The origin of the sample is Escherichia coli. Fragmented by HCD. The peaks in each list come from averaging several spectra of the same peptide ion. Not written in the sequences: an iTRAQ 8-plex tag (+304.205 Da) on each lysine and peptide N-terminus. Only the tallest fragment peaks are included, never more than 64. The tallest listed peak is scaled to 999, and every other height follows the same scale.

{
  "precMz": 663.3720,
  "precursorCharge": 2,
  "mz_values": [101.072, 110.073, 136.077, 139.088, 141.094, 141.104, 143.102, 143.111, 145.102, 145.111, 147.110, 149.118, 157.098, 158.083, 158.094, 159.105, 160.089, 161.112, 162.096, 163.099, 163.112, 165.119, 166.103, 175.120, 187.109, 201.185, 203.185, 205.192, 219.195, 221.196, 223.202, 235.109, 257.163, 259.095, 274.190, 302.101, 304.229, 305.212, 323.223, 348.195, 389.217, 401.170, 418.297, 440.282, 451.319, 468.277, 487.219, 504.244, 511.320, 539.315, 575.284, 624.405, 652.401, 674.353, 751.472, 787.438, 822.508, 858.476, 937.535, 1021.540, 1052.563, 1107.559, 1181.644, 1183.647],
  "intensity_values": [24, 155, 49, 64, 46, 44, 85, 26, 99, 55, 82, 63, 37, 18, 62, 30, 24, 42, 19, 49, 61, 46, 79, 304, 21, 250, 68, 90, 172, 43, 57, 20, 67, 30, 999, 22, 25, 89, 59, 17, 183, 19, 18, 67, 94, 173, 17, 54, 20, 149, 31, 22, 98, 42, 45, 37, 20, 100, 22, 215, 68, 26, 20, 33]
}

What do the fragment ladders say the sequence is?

The precursor's neutral mass is 1324.729 Da, given m/z 663.3720 and charge 2+.

y ions, from the C-terminus, starting at water plus a proton (19.018):
y1 175.120: +156.102 = R
y2 274.190: +99.070 = V
y3 389.217: +115.027 = D
y4 504.244: +115.027 = maybe D
y5 575.284: +71.040 = A
y6 674.353: +99.069 = V
y7 787.438: +113.085 = L/I
y8 858.476: +71.038 = A
Beyond the last y ion, up to the whole peptide (MH+): 467.26 = Y with the terminal +304.21

b ladder as read from the N-terminus, with a proton (1.007) as the base:
b1 468.277: +467.270 = Y with the terminal +304.21
b2 539.315: +71.038 = A
b3 652.401: +113.086 = L/I
b4 751.472: +99.071 = V
b5 822.508: +71.036 = A
b6 937.535: +115.027 = maybe D
b7 1052.563: +115.028 = D
Beyond the last b ion, up to the whole peptide (MH+, less water): 255.16 = a gap, perhaps R + V

These steps get as far as YALVA<115.027>DVR, leaving the gaps open. L stands for leucine or isoleucine, which have the same mass.

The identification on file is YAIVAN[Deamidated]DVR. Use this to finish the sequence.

115.027 = N[Deamidated] (calculated 115.027)
Its calculated mass is 1324.729 Da, and the precursor gives 1324.729.

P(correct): 99%
What each peak is:
- imm. Y, 136.077
- y1-NH3, 158.094
- y1, 175.120
- y2-NH3, 257.163
- y2, 274.190
- internal AN[Deamidated]D, 302.101
- cleaved tag, 305.212
- y3, 389.217
- internal VAN[Deamidated]D, 401.170
- a1, 440.282
- b1, 468.277
- y4-NH3, 487.219
- y4, 504.244
- a2, 511.320
- b2, 539.315
- y5, 575.284
- a3, 624.405
- b3, 652.401
- y6, 674.353
- b4, 751.472
- y7, 787.438
- b5, 822.508
- y8, 858.476
- b6, 937.535
- b7, 1052.563